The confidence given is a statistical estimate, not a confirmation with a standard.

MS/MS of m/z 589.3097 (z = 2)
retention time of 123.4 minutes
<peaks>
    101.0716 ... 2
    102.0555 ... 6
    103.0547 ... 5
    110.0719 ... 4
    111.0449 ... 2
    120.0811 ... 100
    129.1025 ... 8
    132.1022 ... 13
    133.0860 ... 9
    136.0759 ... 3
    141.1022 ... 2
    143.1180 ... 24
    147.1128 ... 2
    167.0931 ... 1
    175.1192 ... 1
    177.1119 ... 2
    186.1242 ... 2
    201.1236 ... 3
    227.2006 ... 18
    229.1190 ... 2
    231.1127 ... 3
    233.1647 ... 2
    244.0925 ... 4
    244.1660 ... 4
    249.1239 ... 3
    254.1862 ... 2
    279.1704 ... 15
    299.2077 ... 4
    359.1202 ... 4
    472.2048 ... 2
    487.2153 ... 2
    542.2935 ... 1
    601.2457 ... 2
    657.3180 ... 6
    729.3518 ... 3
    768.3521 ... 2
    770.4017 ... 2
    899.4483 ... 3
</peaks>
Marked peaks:
- y1, 132.1022
- y2, 279.1704
- b2, 299.2077
- b4, 542.2935
- b5, 657.3180
- b6, 770.4017
- b7, 899.4483
- a1, 143.1180
- int DL-28, 201.1236
- int DL, 229.1190
- int NE, 244.0925
- int NED, 359.1202
- int NEDL, 472.2048
- int KNED, 487.2153
- immonium E, 102.0555
- immonium F, 120.0811
Ranking:
* [Carbamidomethyl]-LKNEDLEFL (65%)
* LK[Carbamidomethyl]NEDLEFL (5%)
* none of these (30%)
The doubt is over which residue is modified.
Precursor neutral mass: 1176.605 Da

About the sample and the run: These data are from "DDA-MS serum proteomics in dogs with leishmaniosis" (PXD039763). Sample source (organism): Canis lupus familiaris. The sample: material: serum; extract: SCX elution 100 mM NH4HCO3. Protease: trypsin. The instrument used was Q Exactive.